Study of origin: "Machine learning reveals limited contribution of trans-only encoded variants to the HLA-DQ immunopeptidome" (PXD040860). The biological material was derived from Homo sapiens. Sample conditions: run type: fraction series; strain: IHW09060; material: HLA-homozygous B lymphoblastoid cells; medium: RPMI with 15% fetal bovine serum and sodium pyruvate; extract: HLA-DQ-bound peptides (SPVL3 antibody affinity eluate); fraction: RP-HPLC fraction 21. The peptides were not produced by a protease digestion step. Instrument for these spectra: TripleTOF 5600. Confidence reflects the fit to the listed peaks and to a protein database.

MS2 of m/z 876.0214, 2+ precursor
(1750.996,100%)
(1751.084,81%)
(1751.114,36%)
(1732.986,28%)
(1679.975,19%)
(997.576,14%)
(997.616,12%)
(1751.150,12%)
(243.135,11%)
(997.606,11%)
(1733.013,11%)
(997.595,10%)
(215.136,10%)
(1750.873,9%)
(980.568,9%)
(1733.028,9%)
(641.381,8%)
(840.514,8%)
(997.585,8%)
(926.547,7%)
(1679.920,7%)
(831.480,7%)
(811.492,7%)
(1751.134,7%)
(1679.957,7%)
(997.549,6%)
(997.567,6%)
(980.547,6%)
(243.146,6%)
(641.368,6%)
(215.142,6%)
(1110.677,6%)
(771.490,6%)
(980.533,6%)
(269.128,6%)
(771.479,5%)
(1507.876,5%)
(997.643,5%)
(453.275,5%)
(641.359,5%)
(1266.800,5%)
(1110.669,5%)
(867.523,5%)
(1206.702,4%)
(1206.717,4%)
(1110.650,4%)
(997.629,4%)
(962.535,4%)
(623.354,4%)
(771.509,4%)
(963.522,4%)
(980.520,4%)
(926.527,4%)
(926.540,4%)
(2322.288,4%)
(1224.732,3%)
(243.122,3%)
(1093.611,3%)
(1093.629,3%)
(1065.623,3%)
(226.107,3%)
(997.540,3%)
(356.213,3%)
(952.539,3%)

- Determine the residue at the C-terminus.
  That is alanine (A).

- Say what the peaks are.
  y7 (771.48) | y9 (997.58) | y10 (1110.67) | y11 (1266.80) | y14 2+ (811.49) | b2 (243.14) | b3 (356.21) | b5 (641.36) | b8 (980.55) | b9 (1093.63) | b14 2+ (831.48) | y6-NH3 (641.37) | b5-H2O (623.35) | b8-H2O (962.54) | b8-NH3 (963.52) | a2 (215.14) | a8 (952.54) | a9 (1065.62) | prec-NH3 2+ (867.52)

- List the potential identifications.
  ELIERIPELNKVARA
Assignment confidence: secure, 99%